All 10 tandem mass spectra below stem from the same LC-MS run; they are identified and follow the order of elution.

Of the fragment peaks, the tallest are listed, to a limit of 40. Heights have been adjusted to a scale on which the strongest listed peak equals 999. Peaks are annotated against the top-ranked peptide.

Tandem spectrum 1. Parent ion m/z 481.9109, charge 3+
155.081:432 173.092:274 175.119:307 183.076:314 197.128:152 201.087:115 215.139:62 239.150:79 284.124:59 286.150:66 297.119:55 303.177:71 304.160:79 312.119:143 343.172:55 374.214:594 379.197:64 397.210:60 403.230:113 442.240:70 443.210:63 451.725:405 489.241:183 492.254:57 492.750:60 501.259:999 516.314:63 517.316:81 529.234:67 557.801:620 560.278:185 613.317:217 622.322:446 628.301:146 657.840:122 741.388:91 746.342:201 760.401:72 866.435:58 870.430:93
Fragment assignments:
  173.092 a2
  175.119 y1
  183.076 b2-H2O
  201.087 b2
  286.150 y2-NH3
  303.177 y2
  312.119 b3-H2O
  343.172 int RGE
  374.214 y3
  442.240 int VRGE
  443.210 b4
  451.725 y8²⁺
  489.241 y4
  492.254 y9-H2O²⁺
  492.750 y9-NH3²⁺
  501.259 y9²⁺
  557.801 y10²⁺
  560.278 y5
  613.317 y11-H2O²⁺
  622.322 y11²⁺
  657.840 y12²⁺
  746.342 y7
  866.435 b8-H2O
Best hit: EAEIVRGEADAQR 99%
Residues the ladder does not order: G7-E8

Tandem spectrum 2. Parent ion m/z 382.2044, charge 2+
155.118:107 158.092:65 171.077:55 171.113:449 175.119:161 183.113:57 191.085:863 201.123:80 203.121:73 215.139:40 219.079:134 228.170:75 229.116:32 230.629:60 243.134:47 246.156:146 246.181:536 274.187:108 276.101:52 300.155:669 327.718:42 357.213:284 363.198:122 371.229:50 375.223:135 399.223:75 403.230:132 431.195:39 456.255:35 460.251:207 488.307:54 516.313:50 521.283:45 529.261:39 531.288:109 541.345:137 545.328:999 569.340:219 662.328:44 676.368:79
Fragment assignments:
  171.113 int GI
  191.085 a2
  201.123 int EV-CO
  215.139 int IE-CO
  219.079 b2
  228.170 y2-H2O
  229.116 int EV
  243.134 int IE
  246.181 y2
  276.101 b3
  300.155 int GIE
  357.213 y3-H2O
  375.223 y3
  399.223 int GIEV
  431.195 int MGIE
  488.307 y4
  545.328 y5
  676.368 y6
Best hit: SMGIEVK 99%
Residues the ladder does not order: V6-K7

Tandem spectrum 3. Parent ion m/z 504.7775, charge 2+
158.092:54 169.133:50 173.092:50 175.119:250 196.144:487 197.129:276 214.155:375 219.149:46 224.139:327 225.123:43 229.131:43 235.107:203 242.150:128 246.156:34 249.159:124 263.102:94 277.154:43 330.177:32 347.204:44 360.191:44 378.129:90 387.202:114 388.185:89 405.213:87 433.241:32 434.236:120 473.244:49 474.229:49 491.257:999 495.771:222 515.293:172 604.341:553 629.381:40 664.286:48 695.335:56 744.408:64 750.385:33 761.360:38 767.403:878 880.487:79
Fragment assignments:
  158.092 y1-NH3
  173.092 int TA
  175.119 y1
  214.155 a2
  224.139 b2-H2O
  225.123 b2-NH3
  229.131 y2-NH3
  242.150 b2
  246.156 y2
  249.159 int LY-CO
  277.154 int LY
  330.177 y3-NH3
  347.204 y3
  387.202 b3-H2O
  388.185 b3-NH3
  405.213 b3
  434.236 y4
  473.244 y5-H2O
  474.229 y5-NH3
  491.257 y5
  495.771 precursor-H2O²⁺
  604.341 y6
  767.403 y7
  880.487 y8
Best hit: QLYLGSTAR 99%
Residues the ladder does not order: none

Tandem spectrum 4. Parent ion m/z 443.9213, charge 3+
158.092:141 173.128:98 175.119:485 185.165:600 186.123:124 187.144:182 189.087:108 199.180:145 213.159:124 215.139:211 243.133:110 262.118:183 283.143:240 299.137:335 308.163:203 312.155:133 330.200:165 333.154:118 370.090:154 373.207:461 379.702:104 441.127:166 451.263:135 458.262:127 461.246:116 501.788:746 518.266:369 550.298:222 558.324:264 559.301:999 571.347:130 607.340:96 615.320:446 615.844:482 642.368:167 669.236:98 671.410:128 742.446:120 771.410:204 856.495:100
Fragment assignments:
  158.092 y1-NH3
  175.119 y1
  185.165 a2
  187.144 int TL-CO
  213.159 b2
  215.139 int TL
  243.133 int LE
  330.200 y5²⁺
  451.263 y7²⁺
  501.788 y8²⁺
  550.298 y9-H2O²⁺
  559.301 y9²⁺
  615.844 y10²⁺
  642.368 y5-NH3
  771.410 y6-NH3
Best hit: VLDTLETNLRR 99%
Residues the ladder does not order: L5-E6, T7-R10
Probable co-eluting peptide: SLKEIFPGQTGR (3+), giving b4 458.262, y4 461.246, y5 518.266, b5 571.347, y6 615.320

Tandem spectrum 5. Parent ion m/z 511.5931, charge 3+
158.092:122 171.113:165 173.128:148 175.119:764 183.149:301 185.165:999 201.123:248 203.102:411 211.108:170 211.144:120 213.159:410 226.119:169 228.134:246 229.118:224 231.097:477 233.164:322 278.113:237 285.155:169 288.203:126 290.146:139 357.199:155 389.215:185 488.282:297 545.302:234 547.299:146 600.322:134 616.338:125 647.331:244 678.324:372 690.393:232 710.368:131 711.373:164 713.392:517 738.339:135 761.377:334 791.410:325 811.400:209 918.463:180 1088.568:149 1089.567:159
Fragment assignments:
  158.092 y1-NH3
  175.119 y1
  278.113 b3
  290.146 y2
  357.199 y6²⁺
  389.215 y3
  488.282 y4
  616.338 y5
  713.392 y6
Best hit: GGYVEVNTPQVVDR 99%
Residues the ladder does not order: G1-Y3, V4-T8

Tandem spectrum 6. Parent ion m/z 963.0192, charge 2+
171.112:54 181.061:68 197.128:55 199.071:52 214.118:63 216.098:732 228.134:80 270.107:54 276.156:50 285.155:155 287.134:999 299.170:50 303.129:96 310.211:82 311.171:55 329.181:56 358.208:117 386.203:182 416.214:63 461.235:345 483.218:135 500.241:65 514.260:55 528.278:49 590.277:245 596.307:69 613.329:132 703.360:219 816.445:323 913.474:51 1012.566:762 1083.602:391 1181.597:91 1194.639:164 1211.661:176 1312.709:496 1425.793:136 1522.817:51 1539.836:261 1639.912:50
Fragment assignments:
  171.112 int AV
  197.128 int PV
  199.071 b2-NH3
  214.118 int VN
  216.098 b2
  228.134 int NL
  270.107 b3-NH3
  276.156 y2
  285.155 int AVN
  287.134 b3
  299.170 int QAV
  310.211 int PVL
  311.171 int NLT-H2O
  329.181 int NLT
  358.208 a4
  386.203 b4
  461.235 y4
  483.218 b5-NH3
  500.241 b5
  590.277 y5
  596.307 b6-NH3
  613.329 b6
  703.360 y6
  816.445 y7
  913.474 b9
  1012.566 y9
  1083.602 y10
  1194.639 y11-NH3
  1211.661 y11
  1312.709 y12
  1425.793 y13
  1522.817 y14-NH3
  1539.836 y14
Best hit: SQAVNLTQAPVLLEGQEK 99%
Residues the ladder does not order: S1-Q2, P10-V11, G15-Q16, E17-K18

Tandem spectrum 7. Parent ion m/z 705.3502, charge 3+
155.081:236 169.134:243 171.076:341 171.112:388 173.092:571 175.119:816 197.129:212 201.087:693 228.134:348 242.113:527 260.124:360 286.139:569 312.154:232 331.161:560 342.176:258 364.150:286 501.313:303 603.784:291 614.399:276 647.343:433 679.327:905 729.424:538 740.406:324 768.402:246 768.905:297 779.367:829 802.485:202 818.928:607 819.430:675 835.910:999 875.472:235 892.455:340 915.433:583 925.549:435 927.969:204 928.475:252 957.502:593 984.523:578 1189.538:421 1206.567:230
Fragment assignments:
  171.076 b2-H2O
  175.119 y1
  242.113 b3-H2O
  260.124 b3
  331.161 b4
  679.327 y11²⁺
  779.367 y13²⁺
  835.910 y14²⁺
  892.455 y15²⁺
  927.969 y16²⁺
  928.475 y16²⁺ 13C
Best hit: STAAILAEPGELEAEWRDR 90%
Residues the ladder does not order: S1-A3, A7-E8, P9-D18
Probable co-eluting peptide: AEAGLGREEFEPVDLAALAR (3+), giving b2 201.087, y5 501.313, y6 614.399, y7 729.424, y9 925.549

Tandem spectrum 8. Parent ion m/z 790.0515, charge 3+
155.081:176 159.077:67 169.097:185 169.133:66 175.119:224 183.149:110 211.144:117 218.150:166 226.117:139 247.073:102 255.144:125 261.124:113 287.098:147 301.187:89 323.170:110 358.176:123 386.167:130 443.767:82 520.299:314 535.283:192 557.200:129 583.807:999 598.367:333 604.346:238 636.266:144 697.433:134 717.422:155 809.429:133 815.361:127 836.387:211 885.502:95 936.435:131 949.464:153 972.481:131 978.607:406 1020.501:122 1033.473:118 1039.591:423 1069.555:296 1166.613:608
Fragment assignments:
  218.150 y2
  247.073 b2
  358.176 int PPY
  535.283 y9²⁺
  583.807 y10²⁺
  636.266 int PPYYD
  809.429 y7
  1069.555 y9
  1166.613 y10
Best hit: MDSALYTGYSIPPYYDSLIAK 90%
Residues the ladder does not order: M1-D2, S3-I11, P13-Y14, Y15-I19, A20-K21

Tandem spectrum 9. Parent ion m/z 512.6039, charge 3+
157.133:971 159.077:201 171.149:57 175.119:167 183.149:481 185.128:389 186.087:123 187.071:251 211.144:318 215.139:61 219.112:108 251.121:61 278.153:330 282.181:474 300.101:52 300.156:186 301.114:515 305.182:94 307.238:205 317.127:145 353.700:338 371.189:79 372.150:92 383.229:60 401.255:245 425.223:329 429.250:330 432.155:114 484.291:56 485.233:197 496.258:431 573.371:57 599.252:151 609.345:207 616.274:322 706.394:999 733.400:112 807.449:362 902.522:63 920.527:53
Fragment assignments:
  157.133 a2
  159.077 int DA-CO
  183.149 int PI-CO
  185.128 b2
  186.087 int AN
  187.071 int DA
  211.144 int PI
  215.139 int LT
  219.112 int AF
  278.153 y2
  282.181 int PIA
  300.156 b3
  301.114 int DAN
  317.127 int ANM
  353.700 y6²⁺
  371.189 b4
  383.229 int TPIA
  425.223 y3
  429.250 int PIAF
  432.155 int DANM
  485.233 b5
  496.258 y4
  599.252 b6-NH3
  609.345 y5
  616.274 b6
  706.394 y6
  807.449 y7
  902.522 y8-H2O
  920.527 y8
Best hit: ALDANMLTPIAFMK 99%
Residues the ladder does not order: A1-L2, M13-K14

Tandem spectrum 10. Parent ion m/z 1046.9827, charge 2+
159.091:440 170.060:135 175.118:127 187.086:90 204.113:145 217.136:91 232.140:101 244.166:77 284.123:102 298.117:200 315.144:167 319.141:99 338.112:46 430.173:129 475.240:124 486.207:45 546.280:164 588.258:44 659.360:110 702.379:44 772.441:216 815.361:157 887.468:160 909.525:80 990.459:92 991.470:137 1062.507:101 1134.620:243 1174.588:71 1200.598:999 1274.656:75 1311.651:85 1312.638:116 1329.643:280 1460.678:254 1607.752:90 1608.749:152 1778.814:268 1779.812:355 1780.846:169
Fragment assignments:
  159.091 imm W
  175.118 y1
  232.140 y2
  298.117 b2-NH3
  315.144 b2
  319.141 int GNF
  475.240 y4
  486.207 b4
  546.280 y5
  659.360 y6
  772.441 y7
  887.468 y8
  1200.598 y11
  1329.643 y12
  1460.678 y13
  1607.752 y14
  1608.749 y14 13C
  1778.814 y16
  1779.812 y16 13C
Best hit: WQGNFMEPTDDLLAGWGR 99%
Residues the ladder does not order: W1-Q2, G3-N4, P8-D10, G15-W16

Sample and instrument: Species in the dataset: Alteromonas macleodii and Ruegeria pomeroyi DSS-3. Sample conditions: strain: DSS-3; material: cells; medium: acetate. Digestion protease: trypsin. Run on Orbitrap Fusion.